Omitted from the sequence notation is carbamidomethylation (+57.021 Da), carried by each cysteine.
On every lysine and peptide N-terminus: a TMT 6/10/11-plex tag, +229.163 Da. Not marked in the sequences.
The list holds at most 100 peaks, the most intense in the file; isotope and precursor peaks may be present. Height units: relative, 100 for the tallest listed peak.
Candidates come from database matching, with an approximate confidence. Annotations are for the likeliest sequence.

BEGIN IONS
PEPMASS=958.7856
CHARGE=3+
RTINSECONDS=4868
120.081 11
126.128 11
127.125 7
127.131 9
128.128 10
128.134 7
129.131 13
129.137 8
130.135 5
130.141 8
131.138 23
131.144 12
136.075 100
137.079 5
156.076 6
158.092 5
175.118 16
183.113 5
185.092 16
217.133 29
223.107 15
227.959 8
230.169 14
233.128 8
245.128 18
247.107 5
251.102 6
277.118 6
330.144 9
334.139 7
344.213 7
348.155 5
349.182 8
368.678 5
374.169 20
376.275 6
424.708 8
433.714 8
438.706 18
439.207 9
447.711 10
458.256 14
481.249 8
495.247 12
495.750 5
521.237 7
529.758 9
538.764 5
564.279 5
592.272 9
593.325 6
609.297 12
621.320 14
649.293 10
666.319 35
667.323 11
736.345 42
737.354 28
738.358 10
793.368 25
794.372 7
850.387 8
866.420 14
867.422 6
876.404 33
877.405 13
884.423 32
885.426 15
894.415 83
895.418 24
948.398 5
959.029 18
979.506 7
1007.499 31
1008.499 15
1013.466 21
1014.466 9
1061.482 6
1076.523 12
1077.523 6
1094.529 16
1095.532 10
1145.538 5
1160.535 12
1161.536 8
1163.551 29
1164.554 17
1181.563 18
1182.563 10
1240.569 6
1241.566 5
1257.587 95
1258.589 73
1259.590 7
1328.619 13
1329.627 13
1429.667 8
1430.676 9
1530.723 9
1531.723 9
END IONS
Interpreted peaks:
175.118  y1 +R
349.182  y3 +SS
609.297  y5 +PY
666.319  y6 +G
884.423  y8 +FA
1013.466  y9 +E
1160.535  y10 +F
1257.587  y11 +P
1328.619  y12 +A
1429.667  y13 +T
1530.723  y14 +T
344.213  b1 +N
458.256  b2 +N
621.320  b3 +Y
736.345  b4 +D
793.368  b5 +G
894.415  b6 +T
1007.499  b7 +L
1094.529  b8 +S
1181.563  b9 +S
158.092  y1-NH3
592.272  y5-NH3
649.293  y6-NH3
866.420  y8-H2O
433.714  y8-H2O^2
1240.569  y11-NH3
1061.482  y20-NH3^2
876.404  b6-H2O
1076.523  b8-H2O
1163.551  b9-H2O
593.325  a3
979.506  a7
217.133  int PF-CO
223.107  int SY-CO
245.128  int PF
251.102  int SY
277.118  int FE
330.144  int EFA-H2O
348.155  int EFA
374.169  int PFE
521.237  int PFEF
120.081  F immonium
136.075  Y immonium
230.169  tag ion
126.128  reporter
127.125  reporter
127.131  reporter
128.128  reporter
128.134  reporter
129.131  reporter
129.137  reporter
130.135  reporter
130.141  reporter
131.138  reporter
131.144  reporter
137.079  Y immonium iso1
667.323  y6 iso1
737.354  b4 iso1
738.358  b4 iso2
794.372  b5 iso1
867.422  y8-H2O iso1
877.405  b6-H2O iso1
885.426  y8 iso1
895.418  b6 iso1
1008.499  b7 iso1
1014.466  y9 iso1
1077.523  b8-H2O iso1
1095.532  b8 iso1
1161.536  y10 iso1
1164.554  b9-H2O iso1
1182.563  b9 iso1
1241.566  y11-NH3 iso1
1258.589  y11 iso1
1259.590  y11 iso2
1329.627  y12 iso1
1430.676  y13 iso1
1531.723  y14 iso1
Suggested sequence: NNYDGTLSSYTTAPFEFAGPYSSR 99%
Theoretical neutral mass: 2873.3347 Da; Bond coverage: 20 of 23; Protein: Cuticle protein 16.5 (Dmel\CG13047, Q9VV18); Position in protein: 52-75; Measured neutral mass: 2873.335 Da

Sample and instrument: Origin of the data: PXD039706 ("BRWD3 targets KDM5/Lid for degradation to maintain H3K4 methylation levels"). Species of origin: Drosophila melanogaster. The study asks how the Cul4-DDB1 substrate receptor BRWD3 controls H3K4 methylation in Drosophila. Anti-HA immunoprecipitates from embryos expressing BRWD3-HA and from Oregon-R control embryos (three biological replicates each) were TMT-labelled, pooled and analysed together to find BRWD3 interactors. Cleavage enzyme: trypsin. Data were collected with HCD fragmentation on Orbitrap Fusion.